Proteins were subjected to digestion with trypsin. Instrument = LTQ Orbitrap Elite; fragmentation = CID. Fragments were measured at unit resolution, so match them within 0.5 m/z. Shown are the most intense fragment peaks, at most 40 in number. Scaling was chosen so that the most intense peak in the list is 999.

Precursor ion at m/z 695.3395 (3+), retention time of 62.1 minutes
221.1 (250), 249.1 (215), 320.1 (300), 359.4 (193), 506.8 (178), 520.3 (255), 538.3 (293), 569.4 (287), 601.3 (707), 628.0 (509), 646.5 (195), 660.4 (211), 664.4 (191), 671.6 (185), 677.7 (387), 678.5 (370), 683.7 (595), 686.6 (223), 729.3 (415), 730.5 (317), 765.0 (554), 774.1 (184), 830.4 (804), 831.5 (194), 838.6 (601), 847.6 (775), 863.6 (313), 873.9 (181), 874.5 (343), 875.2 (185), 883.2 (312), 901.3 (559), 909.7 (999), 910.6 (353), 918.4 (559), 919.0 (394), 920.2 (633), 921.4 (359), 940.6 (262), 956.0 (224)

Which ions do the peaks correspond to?
359.4 y(3), 601.3 y(5), 729.3 y(6), 830.4 y(7), 901.3 y(8), 686.6 y(12)^2, 774.1 y(14)^2, 847.6 y(15)^2, 883.2 y(16)^2, 918.4 y(17)^2, 249.1 b(2), 320.1 b(3), 538.3 b(5), 940.6 b(9), 628.0 b(12)^2, 863.6 b(16)^2, 920.2 b(17)^2, 873.9 y(16)-H2O^2, 520.3 b(5)-H2O, 221.1 a(2), 831.5 y(7) isotope

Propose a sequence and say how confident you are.
1. TFAAFSSDLDQATQNQLAR, probability 99%